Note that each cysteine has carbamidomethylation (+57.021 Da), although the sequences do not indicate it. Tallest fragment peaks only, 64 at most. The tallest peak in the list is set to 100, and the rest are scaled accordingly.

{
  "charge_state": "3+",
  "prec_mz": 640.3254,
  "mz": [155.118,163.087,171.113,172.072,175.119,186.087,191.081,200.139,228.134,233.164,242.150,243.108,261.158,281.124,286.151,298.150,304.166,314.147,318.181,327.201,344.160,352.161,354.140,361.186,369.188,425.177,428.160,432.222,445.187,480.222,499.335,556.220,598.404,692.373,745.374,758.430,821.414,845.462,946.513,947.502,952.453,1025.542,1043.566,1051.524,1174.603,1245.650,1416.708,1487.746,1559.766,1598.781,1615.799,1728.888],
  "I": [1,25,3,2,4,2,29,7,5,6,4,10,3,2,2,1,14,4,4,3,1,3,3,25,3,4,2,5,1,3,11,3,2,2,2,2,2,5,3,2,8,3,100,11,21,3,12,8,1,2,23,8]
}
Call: (carb)-FLGAAGNAMPTSCVPVKR
Conf.: fairly high
PTMs: carbamylation on the N-terminus; Matched intensity: 79%; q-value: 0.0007; Measured neutral mass: 1917.954 Da; Order not shown by the fragments: G6-N7, P15-K17
Labelled peaks: 175.119 = y1 | 499.335 = y4 | 598.404 = y5 | 758.430 = y6 | 845.462 = y7 | 946.513 = y8 | 1043.566 = y9 | 1174.603 = y10 | 1245.650 = y11 | 1416.708 = y13 | 1487.746 = y14 | 1615.799 = y16 | 1728.888 = y17 | 191.081 = b1 | 304.166 = b2 | 361.186 = b3 | 432.222 = b4 | 1598.781 = y16-17 | 163.087 = a1 | 171.113 = LG internal | 172.072 = GN internal | 186.087 = NA internal | 242.150 = LGA internal | 243.108 = AGN internal | 314.147 = AAGN internal

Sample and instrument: The sample originates from Nematostella vectensis. The proteins underwent trypsin digestion. What were the spectra measured on? Q Exactive. Peaks come from MaxQuant's processed lists, in which most multiply charged fragments are given as 1+.